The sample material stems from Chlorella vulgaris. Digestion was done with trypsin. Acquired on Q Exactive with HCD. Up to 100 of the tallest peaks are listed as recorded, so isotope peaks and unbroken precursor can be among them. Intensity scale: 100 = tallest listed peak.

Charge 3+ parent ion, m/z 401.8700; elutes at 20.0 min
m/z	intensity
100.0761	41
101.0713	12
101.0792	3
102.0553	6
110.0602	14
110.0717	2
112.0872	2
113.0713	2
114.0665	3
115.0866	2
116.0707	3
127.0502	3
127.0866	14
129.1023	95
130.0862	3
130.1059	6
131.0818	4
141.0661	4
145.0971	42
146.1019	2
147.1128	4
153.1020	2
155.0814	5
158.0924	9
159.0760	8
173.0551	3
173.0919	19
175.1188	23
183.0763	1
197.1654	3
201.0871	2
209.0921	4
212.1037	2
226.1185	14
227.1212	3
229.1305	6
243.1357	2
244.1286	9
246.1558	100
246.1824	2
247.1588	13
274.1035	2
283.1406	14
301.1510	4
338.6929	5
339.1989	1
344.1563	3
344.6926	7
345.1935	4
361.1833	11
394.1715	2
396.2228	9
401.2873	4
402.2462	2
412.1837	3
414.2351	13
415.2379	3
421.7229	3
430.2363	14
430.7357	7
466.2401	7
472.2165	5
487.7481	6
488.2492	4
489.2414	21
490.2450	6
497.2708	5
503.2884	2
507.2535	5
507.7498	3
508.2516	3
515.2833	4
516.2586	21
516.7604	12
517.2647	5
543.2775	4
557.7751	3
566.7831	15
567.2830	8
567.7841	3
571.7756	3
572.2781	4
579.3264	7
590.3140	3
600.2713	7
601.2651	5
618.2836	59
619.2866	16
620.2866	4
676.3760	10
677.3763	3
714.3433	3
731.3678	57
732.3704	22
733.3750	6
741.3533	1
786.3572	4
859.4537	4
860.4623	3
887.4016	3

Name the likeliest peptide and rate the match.
1. ATGDKLEQDAR | confident, 99%

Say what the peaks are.
  246.16 y(2)
  618.28 y(5)
  731.37 y(6)
  145.10 a(2)
  175.12 y(1)
  732.37 y(6) iso1
  516.26 y(9)++
  489.24 y(4)
  173.09 b(2)
  619.29 y(5) iso1
  566.78 y(10)++
  430.24 y(7)++
  414.24 int. GDKL
  247.16 y(2) iso1
  101.07 imm Q
  516.76 y(9)++ iso1
  361.18 y(3)
  244.13 int. DK
  158.09 y(1)-NH3
  159.08 int. TG
  567.28 y(10)++ iso1
  430.74 y(7)++ iso1
  600.27 y(5)-H2O
  487.75 y(8)++
  229.13 y(2)-NH3
  733.38 y(6) iso2
  490.25 y(4) iso1
  102.06 imm E
  517.26 y(9)++ iso2
  472.22 y(4)-NH3
  155.08 b(2)-H2O
  507.25 y(9)-H2O++
  131.08 int. TG-CO
  620.29 y(5) iso2
  488.25 y(8)++ iso1
  301.15 int. GDK
  141.07 int. TG-H2O
  557.78 y(10)-H2O++
  173.06 int. GD
  344.16 y(3)-NH3
  714.34 y(6)-NH3
  415.24 int. GDKL iso1
  421.72 y(7)-NH3++
  567.78 y(10)++ iso2
  146.10 a(2) iso1
  274.10 int. TGD
  212.10 b(3)-H2O
  243.14 int. LE
  112.09 imm R-NH3